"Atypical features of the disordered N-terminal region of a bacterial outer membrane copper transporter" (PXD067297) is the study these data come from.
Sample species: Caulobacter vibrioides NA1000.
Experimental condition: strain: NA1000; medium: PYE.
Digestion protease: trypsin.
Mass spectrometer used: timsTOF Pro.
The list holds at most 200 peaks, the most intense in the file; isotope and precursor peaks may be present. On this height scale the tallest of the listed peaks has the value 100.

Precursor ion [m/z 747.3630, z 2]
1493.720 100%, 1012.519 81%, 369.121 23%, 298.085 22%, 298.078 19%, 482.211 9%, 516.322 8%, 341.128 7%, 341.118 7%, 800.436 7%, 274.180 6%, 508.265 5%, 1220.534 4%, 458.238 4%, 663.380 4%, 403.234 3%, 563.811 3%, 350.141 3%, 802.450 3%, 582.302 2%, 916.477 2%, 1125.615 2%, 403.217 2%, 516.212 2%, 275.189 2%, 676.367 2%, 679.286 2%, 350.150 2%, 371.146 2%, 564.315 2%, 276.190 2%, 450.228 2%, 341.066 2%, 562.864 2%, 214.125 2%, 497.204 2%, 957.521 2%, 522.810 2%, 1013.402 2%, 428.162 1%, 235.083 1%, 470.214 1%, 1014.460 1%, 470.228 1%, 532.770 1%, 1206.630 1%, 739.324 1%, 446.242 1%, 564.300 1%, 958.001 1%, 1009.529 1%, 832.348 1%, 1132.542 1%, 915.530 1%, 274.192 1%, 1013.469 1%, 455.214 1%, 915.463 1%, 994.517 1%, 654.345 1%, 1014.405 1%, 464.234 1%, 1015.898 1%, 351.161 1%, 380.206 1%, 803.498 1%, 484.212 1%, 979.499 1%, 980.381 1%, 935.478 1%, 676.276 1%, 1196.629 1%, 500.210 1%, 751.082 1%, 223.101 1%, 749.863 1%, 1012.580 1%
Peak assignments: 274.192 [y2 +VR], 403.234 [y3 +E], 516.322 [y4 +L], 663.380 [y5 +F], 800.436 [y6 +H], 915.463 [y7 +D], 458.238 [y7++], 1012.519 [y8 +P], 1125.615 [y9 +L], 1196.629 [y10 +A], 298.085 [b3 +C(+39.99)GP], 369.121 [b4 +A], 482.211 [b5 +L], 1220.534 [b11], 994.517 [y8-H2O], 676.276 [b7-H2O], 341.128 [a4], 1493.720 [p]
Hits:
1) C(+39.99)GPALPDHFLEVR | 70%
Measured neutral mass: 1492.711 Da